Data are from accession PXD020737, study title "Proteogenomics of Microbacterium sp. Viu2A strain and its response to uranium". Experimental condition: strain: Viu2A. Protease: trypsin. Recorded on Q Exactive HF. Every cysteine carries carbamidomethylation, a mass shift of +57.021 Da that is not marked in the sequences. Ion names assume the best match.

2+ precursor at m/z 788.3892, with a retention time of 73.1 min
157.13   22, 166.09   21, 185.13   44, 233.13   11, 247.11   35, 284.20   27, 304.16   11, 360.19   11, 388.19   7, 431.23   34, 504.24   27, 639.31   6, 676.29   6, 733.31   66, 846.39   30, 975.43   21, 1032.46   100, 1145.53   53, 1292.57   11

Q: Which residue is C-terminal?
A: Arginine [R].

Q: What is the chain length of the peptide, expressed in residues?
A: 15 amino acid residues.

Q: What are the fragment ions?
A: 304.16 = y2 +ER, 504.24 = y4 +AE, 676.29 = y6 +GD, 733.31 = y7 +G, 846.39 = y8 +I, 975.43 = y9 +E, 1032.46 = y10 +G, 1145.53 = y11 +I, 1292.57 = y12 +M(ox), 185.13 = b2 +AI, 284.20 = b3 +V, 431.23 = b4 +M(ox), 157.13 = a2, 247.11 = int(VM(ox)), 360.19 = int(IVM(ox))

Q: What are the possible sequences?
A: AIVM(ox)IGEIGGDAEER
How sure: 99%
Close rivals: none